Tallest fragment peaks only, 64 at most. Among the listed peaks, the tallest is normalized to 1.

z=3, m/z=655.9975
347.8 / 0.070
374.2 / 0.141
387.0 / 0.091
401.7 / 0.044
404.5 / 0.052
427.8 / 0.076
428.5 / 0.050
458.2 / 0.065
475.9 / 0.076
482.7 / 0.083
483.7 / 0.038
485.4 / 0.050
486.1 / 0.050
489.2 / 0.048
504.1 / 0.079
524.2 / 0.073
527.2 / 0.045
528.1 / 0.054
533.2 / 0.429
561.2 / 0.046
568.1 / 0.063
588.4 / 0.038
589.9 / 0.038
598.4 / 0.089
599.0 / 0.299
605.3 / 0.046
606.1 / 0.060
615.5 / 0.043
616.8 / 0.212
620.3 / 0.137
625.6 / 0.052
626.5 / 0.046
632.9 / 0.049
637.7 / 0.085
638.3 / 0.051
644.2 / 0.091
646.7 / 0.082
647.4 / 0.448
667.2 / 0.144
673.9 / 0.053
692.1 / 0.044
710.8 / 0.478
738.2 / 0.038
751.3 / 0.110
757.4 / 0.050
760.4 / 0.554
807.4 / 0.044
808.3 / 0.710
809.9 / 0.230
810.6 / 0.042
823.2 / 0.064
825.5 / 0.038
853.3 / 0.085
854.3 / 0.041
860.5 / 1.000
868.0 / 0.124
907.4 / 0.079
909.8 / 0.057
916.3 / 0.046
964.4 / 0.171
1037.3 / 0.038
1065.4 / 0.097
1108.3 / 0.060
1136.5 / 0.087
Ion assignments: [(757.4, "y6"), (588.4, "y9^2 +RDM(+15.99)"), (616.8, "y10^2 +G"), (667.2, "y11^2 +T"), (710.8, "y12^2 +S"), (760.4, "y13^2 +V"), (809.9, "y14^2 +V"), (860.5, "y15^2 +T"), (751.3, "y13-H2O^2")]
Sequence: FVTVVSTGRDM(+15.99)PEQEVR - 0.99
Mods: oxidation on M11; Molecular formula: C83H136N24O29S; Calculated monoisotopic mass: 1964.9626 Da; Share of listed intensity explained: 35%; Cleavages seen: 8 of 16; From protein: Protease-4 (C8U37_105132, A0A2T5IN38); Location: 230-246; Organism: Trichococcus patagoniensis; Observed mass: 1964.971 Da

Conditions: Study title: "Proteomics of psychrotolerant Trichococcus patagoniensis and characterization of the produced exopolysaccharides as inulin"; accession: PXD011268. The sample originates from Trichococcus patagoniensis. Conditions of this sample: strain: DSM 18806T; material: cells; treatment: growth at 0 °C; extract: French press lysate, in-gel tryptic digest; fraction: gel slice c. Digestion enzyme: trypsin. Fragment spectra were generated by CID and measured on LTQ Orbitrap. Low-resolution MS/MS; allow 0.5 m/z on fragment masses.